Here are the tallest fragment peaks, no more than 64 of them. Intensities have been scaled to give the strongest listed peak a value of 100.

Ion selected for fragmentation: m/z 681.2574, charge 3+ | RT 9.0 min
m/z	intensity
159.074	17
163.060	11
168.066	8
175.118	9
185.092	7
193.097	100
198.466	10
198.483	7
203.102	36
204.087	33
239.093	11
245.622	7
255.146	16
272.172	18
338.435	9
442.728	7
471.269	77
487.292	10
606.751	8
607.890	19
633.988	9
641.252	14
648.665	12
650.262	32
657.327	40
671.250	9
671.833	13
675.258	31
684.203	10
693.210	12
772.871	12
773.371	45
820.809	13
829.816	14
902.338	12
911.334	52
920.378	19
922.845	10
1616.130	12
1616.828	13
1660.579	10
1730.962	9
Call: GYYDEDSHGHADADAQPR plus a calcium ion in place of two protons (+37.947 Da), site not determined
P(correct): 0.40
Precursor neutral mass: 2040.750 Da
Interpreted peaks: y_1 = 175.118; a_2 = 193.097; y_2-NH3 = 255.146; y_2 = 272.172; y_4 = 471.269; y_11++ = 606.751; y_12-H2O++ = 641.252; y_12++ = 650.262; y_6 = 657.327; precursor-H2O+++ = 675.258; b_12-H2O++ = 684.203; b_12++ = 693.210; y_15-H2O++ = 820.809; y_15++ = 829.816; y_16-H2O++ = 902.338; y_16++ = 911.334

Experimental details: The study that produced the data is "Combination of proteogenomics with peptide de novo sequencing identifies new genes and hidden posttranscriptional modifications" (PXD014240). Origin (species): Sordaria macrospora. The sample: strain: R19027 (wild type); genotype: wild type; genome: PRJNA391581; material: mycelium; time: 7 days; medium: BMM liquid medium; method: trypsin digestion, pH 8. Protease for the digest: trypsin.